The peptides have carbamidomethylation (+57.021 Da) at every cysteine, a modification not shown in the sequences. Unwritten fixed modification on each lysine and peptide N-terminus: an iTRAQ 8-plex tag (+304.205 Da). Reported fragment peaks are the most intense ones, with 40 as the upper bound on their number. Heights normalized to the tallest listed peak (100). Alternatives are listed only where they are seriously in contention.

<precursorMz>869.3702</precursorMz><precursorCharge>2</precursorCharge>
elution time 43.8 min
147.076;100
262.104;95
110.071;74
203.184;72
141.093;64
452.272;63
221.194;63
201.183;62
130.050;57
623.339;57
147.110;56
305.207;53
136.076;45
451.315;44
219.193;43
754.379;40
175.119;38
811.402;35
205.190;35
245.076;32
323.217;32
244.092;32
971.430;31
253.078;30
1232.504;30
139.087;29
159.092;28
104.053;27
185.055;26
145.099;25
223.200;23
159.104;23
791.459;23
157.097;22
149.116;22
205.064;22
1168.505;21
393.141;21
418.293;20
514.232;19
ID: FGNMGCM[Oxidation]GGLMDQ
Confidence: very strong, 99%
Elemental formula: C63[13C]7H112N19[15N]O23S4; Calculated monoisotopic mass: 1736.7297 Da; Error: -2.2 ppm; Bond coverage: 9 of 12; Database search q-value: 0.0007; Neutral mass: 1736.726 Da; Stretches of unproven order: G2-N3, M7-G9
Interpreted peaks: 104.053 [immonium M] | 130.050 [y1-NH3] | 147.076 [y1] | 244.092 [y2-H2O] | 245.076 [y2-NH3] | 262.104 [y2] | 393.141 [y3] | 452.272 [b1] | 623.339 [b3] | 754.379 [b4] | 811.402 [b5] | 971.430 [b6] | 1168.505 [b9-CH4SO] | 1232.504 [b9]

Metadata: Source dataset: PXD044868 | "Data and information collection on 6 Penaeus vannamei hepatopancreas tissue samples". The sample was prepared from Penaeus vannamei. Cleavage enzyme: trypsin. Mass spectrometer used: Q Exactive HF.